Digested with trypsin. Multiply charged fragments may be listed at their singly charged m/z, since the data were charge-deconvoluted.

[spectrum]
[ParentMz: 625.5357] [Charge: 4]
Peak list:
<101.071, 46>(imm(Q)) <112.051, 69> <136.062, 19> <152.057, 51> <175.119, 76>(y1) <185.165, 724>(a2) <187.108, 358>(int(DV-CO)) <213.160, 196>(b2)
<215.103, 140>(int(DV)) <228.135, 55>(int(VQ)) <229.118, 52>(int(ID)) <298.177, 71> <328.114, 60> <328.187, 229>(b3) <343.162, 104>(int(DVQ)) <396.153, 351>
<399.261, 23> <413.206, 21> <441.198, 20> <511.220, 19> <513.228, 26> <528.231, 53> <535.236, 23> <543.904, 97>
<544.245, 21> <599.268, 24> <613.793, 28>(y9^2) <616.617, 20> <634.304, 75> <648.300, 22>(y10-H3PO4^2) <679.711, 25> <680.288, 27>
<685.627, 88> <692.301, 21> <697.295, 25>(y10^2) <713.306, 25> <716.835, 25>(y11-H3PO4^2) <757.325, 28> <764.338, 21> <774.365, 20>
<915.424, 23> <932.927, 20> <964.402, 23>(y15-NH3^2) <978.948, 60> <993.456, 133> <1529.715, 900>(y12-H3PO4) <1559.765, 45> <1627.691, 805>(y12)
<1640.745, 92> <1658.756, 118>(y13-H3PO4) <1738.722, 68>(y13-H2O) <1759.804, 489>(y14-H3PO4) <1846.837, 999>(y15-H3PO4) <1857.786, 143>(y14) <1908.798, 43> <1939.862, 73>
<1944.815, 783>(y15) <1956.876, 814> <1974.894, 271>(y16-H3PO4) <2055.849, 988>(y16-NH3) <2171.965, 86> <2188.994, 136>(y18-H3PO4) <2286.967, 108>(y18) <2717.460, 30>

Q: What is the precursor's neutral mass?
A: The value is 2498.114 Da, the product of (m/z − 1.00728) and 4.

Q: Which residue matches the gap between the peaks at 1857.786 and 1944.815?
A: The step is 87.029; serine (S) has residue mass 87.032 and matches it.

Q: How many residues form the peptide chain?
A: The peptide is 20 residues long.

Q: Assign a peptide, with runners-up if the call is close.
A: VIDVQSTEPHS[+79.9663]LERTEYMER, probability 95%

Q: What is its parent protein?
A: Ragulator complex protein LAMTOR1 (A0A913XM20), residues 70 to 89.

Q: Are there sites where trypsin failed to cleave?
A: Yes, 1; the enzyme did not cut after R14.